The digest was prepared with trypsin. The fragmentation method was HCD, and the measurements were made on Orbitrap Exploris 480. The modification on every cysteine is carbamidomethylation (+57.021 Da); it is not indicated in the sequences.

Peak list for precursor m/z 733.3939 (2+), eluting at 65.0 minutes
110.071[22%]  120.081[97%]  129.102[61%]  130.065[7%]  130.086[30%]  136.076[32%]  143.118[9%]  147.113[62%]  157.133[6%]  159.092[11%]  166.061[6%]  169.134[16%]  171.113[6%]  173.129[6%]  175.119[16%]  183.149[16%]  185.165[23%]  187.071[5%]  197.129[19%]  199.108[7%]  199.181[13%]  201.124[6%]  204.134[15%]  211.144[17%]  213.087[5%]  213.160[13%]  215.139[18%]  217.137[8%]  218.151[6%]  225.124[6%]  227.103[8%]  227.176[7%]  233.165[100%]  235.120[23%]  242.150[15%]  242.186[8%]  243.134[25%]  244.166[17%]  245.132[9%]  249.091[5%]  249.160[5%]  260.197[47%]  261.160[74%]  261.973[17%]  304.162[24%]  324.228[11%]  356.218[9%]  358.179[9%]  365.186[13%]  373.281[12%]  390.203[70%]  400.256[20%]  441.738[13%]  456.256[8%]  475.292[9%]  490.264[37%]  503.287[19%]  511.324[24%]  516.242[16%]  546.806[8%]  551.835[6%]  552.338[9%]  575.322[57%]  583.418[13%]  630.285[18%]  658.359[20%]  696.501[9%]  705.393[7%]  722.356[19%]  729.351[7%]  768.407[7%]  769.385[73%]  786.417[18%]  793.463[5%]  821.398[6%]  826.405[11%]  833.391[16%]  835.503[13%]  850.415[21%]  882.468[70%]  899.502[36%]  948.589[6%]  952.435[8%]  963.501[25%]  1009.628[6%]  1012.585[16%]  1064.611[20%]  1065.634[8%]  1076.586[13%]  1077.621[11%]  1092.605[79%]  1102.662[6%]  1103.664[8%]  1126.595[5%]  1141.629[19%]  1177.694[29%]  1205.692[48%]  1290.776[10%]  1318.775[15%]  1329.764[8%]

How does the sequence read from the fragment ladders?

The precursor sits at m/z 733.3939 with charge 2+, so the neutral mass is 1464.773 Da.

y ladder from the C-terminus, baseline water + proton = 19.018:
y1 147.113: +128.095 = K
y2 218.151: +71.038 = A
y3 365.186: +147.035 = M(+15.99)
y5 575.322: +210.136 = a gap consistent with L/I + P
y6 722.356: +147.034 = M(+15.99)
y7 850.415: +128.059 = Q
y8 963.501: +113.086 = L/I
y9 1076.586: +113.085 = L/I
Remaining mass between the last y ion and MH+: 389.19 = an unresolved gap

In the b series, reading runs from the N-terminus and begins at a proton (1.007):
b2 261.160: +260.153 = a gap consistent with F + L/I
b3 390.203: +129.043 = E
b4 503.287: +113.084 = L/I

From these steps alone: (260.153 Da)ELLQM[+15.9949](210.136 Da)M[+15.9949]AK. Leu and Ile weigh the same, so both are written L.

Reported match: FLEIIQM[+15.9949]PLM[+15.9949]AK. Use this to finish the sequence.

260.153: FL, 260.152 by calculation
210.136: PL, 210.137 by calculation
The whole peptide comes to 1464.772 Da, against 1464.773 measured.

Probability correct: 99%
Peak identities: 147.113 is y1, 218.151 is y2, 365.186 is y3, 575.322 is y5, 722.356 is y6, 850.415 is y7, 963.501 is y8, 1076.586 is y9, 261.160 is b2, 390.203 is b3, 503.287 is b4, 129.102 is y1-H2O, 130.086 is y1-NH3, 201.124 is y2-NH3, 511.324 is y5-CH4SO, 658.359 is y6-CH4SO, 786.417 is y7-CH4SO, 833.391 is y7-NH3, 899.502 is y8-CH4SO, 1012.585 is y9-CH4SO, 1141.629 is y10-CH4SO, 233.165 is a2, 475.292 is a4, 356.218 is int. LEI, 358.179 is int. M[+15.9949]PL, 120.081 is imm(F)